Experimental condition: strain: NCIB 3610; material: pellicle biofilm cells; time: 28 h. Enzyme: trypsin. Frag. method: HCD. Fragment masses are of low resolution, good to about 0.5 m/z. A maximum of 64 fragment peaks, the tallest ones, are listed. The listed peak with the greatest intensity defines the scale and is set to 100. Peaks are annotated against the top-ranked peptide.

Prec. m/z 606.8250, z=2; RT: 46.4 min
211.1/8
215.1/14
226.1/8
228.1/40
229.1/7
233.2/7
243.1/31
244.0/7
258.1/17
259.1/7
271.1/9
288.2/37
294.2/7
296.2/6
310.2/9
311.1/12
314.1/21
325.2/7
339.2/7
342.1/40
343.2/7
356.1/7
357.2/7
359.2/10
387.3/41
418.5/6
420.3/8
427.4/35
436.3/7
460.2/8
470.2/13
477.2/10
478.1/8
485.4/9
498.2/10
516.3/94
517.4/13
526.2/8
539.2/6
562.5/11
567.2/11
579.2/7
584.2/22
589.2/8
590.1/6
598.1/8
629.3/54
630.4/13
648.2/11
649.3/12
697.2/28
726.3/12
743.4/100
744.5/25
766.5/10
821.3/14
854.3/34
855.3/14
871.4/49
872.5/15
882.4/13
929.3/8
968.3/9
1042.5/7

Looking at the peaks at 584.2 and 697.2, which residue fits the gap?
The difference is 113.0, which corresponds to leucine or isoleucine (L/I), residue mass 113.1.

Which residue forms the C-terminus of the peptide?
R, arginine.

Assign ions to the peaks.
{"288.2": "y2", "387.3": "y3", "516.3": "y4", "629.3": "y5", "743.4": "y6", "871.4": "y7", "436.3": "y7++", "243.1": "b2", "342.1": "b3", "470.2": "b4", "584.2": "b5", "697.2": "b6", "271.1": "y2-NH3", "498.2": "y4-H2O", "226.1": "b2-NH3", "325.2": "b3-NH3", "567.2": "b5-NH3", "215.1": "a2", "314.1": "a3", "517.4": "y4 13C", "630.4": "y5 13C", "744.5": "y6 13C", "872.5": "y7 13C"}

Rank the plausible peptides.
(-17.03)-QMVQNIEVIR 99%

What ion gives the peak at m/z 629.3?
Ion y5 is the peak at m/z 629.3: the last 5 residues (IEVIR), charge 1+.